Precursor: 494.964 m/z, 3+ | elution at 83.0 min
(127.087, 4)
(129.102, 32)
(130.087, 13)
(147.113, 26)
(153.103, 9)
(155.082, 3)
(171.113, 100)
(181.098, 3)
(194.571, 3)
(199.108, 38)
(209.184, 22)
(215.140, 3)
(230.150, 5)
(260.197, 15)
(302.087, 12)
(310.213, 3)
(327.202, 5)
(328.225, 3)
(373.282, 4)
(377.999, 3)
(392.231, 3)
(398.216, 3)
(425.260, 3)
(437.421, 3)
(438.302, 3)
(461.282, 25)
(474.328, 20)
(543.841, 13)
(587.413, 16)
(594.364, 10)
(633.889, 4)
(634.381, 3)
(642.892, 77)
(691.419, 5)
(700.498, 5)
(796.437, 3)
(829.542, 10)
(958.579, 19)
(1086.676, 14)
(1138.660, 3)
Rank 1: TPPTKEELLTLIK (very strong, 99%)
Mods: none
Elemental formula: C68H119N15O21
Cleavages seen: 12 of 12
From protein: Arsenate reductase (BSQ49_06990, A0A3Q8CDH4)
Protein positions: 35-47
Order not shown by the fragments: none
Peaks accounted for:
171.11: a2
642.89: y11++
199.11: b2
129.10: y1-H2O
147.11: y1
461.28: y12+++
474.33: y4
958.58: y8
587.41: y5
260.20: y2
1086.68: y9
130.09: y1-NH3
543.84: y9++
829.54: y7
594.36: y10++
691.42: y12++
327.20: int(PTK)
700.50: y6
230.15: int(TK)
373.28: y3
633.89: y11-H2O++
181.10: b2-H2O
310.21: int(LLT-H2O)
215.14: int(LT)
634.38: y11-NH3++
328.23: int(LLT)

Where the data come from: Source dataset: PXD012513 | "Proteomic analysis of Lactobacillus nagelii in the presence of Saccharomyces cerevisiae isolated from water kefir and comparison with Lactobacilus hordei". The digestion used trypsin. Instrument: Q Exactive HF (fragmentation by HCD).